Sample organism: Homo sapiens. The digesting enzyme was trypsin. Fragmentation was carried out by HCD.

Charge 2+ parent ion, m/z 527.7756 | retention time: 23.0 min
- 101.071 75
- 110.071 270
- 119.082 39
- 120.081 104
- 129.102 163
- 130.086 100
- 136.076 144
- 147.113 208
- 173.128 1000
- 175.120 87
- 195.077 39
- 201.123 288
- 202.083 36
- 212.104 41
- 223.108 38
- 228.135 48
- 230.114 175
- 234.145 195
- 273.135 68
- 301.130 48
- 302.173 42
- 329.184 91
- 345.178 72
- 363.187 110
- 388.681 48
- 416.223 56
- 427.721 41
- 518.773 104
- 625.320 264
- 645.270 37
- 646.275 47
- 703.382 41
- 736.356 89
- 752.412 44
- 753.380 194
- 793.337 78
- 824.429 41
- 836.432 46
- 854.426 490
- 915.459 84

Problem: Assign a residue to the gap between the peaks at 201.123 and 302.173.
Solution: The two peaks differ by 101.050; this matches threonine (T), residue mass 101.048.

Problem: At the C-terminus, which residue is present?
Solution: Lysine, K.

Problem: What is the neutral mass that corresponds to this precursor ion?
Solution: That works out to 1053.537 Da: (m/z − 1.00728) × 2.

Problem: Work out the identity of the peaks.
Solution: 147.113 [y1 +K], 234.145 [y2 +S], 363.187 [y3 +E], 625.320 [y5 +VY], 753.380 [y6 +Q], 854.426 [y7 +T], 427.721 [y7^2], 201.123 [b2 +SL], 302.173 [b3 +T], 129.102 [y1-18], 130.086 [y1-17], 345.178 [y3-18], 736.356 [y6-17], 173.128 [a2], 518.773 [precursor-18^2], 212.104 [internal TQ-18], 228.135 [internal QV], 230.114 [internal TQ], 329.184 [internal TQV], 101.071 [imm. Q], 136.076 [imm. Y]

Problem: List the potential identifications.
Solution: SLTQVYESK [confident]

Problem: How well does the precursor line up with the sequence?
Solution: The error is +2.3 ppm relative to the theoretical m/z of 527.7744.

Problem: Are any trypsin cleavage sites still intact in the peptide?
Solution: No site was missed.

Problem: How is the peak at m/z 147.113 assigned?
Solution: Peak m/z 147.113 -> y1: the last residue (K), charge 1+.